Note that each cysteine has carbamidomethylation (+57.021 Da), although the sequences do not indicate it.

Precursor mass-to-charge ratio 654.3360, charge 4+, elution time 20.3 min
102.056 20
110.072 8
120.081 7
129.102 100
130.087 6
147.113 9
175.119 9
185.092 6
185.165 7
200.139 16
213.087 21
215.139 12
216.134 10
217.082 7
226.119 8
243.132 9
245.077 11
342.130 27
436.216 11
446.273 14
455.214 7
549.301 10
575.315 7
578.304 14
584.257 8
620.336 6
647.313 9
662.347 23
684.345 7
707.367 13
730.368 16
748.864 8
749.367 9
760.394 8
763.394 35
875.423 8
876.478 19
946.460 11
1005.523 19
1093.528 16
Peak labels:
y1 +K: 147.113
y4 +GNK: 446.273
y5 +E: 575.315
y6 +S: 662.347
y7 +T: 763.394
y8 +I: 876.478
y9 +E: 1005.523
y13(2+): 730.368
b11(2+): 578.304
b13(2+) +PD: 684.345
b14(2+) +E: 748.864
y1-18: 129.102
y1-17: 130.087
internal PDE: 342.130
internal PDEI: 455.214
internal PDEIE: 584.257
imm(E): 102.056
b14(2+) 13C: 749.367
Peptide call: LKKAIEDEGGNPDEIEITSEGNKK
Estimated confidence: 90%
Runners-up: n/a
Mods: none
Calculated monoisotopic mass: 2613.3134 Da
Mass error: +0.6 ppm
Intensity explained: 61%
Bonds covered: 10 of 23
From protein: Scaffold attachment factor B1 (SAFB, Q15424)
Residues: 61-84
Organism: Homo sapiens
Neutral mass: 2613.315 Da
Residues whose order the peaks leave open: L1-N11, P12-D13, G21-K23

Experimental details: Source species: Homo sapiens. Conditions of this sample: material: peripheral blood mononuclear cells; treatment: inflammatory stimulation; extract: nuclear proteins; method: Q Exactive LC-MS/MS. Proteins were cut into peptides with trypsin. Fragment ions were generated by HCD.